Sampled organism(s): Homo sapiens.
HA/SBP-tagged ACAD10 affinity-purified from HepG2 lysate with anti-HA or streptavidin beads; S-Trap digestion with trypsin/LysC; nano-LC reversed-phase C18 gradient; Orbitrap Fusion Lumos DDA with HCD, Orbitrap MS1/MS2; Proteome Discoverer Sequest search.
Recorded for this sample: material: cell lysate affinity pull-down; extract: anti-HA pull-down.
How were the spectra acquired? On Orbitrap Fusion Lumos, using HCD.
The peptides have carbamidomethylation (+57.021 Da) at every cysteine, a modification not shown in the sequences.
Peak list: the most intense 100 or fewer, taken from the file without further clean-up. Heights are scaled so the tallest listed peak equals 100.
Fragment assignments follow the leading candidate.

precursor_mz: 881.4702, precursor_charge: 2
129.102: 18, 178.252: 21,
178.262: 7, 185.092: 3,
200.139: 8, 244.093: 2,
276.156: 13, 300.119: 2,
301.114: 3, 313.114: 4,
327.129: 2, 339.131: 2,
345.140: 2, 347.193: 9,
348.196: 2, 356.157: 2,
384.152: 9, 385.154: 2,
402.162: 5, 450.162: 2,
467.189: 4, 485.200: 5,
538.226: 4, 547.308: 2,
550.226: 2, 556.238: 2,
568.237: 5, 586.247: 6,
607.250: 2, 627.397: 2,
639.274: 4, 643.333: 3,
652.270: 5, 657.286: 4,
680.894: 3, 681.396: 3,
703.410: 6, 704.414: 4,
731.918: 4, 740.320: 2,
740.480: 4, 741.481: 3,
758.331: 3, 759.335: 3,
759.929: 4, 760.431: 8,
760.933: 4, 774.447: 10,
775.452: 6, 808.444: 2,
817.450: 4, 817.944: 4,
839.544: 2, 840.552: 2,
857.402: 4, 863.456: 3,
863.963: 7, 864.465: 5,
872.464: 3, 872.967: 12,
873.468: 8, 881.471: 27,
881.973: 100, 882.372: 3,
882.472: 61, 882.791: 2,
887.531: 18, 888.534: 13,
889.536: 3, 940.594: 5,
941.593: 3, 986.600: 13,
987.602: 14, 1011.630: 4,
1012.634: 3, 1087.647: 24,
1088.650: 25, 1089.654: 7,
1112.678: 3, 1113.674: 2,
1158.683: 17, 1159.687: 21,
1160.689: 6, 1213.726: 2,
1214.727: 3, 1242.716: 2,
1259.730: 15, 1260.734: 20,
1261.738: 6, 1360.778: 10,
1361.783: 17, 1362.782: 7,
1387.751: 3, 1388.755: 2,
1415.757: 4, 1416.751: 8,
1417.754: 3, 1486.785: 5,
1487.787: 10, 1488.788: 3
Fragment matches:
- AK internal, 200.139
- b3, 244.093
- y2, 276.156
- b4, 301.114
- y3, 347.193
- y3 isotope, 348.196
- b5-18, 384.152
- b5-18 isotope, 385.154
- b5, 402.162
- b6-18, 485.200
- y5, 547.308
- b7-18, 586.247
- b8-18, 657.286
- y13^2+, 680.894
- y13^2+ isotope, 681.396
- y6, 703.410
- y6 isotope, 704.414
- b9-18, 758.331
- b9-18 isotope, 759.335
- y15^2+, 759.929
- y7, 774.447
- y7 isotope, 775.452
- y16-18^2+, 808.444
- b10-18, 857.402
- precursor-18^2+, 872.464
- precursor^2+, 881.471
- y8, 887.531
- y8 isotope, 888.534
- y8 2nd isotope, 889.536
- y9, 986.600
- y9 isotope, 987.602
- y10, 1087.647
- y10 isotope, 1088.650
- y10 2nd isotope, 1089.654
- y11, 1158.683
- y11 isotope, 1159.687
- y11 2nd isotope, 1160.689
- y12-17, 1242.716
- y12, 1259.730
- y12 isotope, 1260.734
- y12 2nd isotope, 1261.738
- y13, 1360.778
- a15, 1387.751
- a15 isotope, 1388.755
- b15, 1415.757
- b16, 1486.785
Top candidate: AGDGTTTATVLARSIAKE - firm, 99%
Elemental formula: C73H128N22O28; Calculated mass: 1760.9268 Da; Precursor mass error: -0.6 ppm; Share of listed intensity explained: 48%; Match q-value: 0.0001; Source protein: 60 kDa heat shock protein, mitochondrial (HSPD1, P10809); Order not shown by the fragments: A1-D3, S14-I15, K17-E18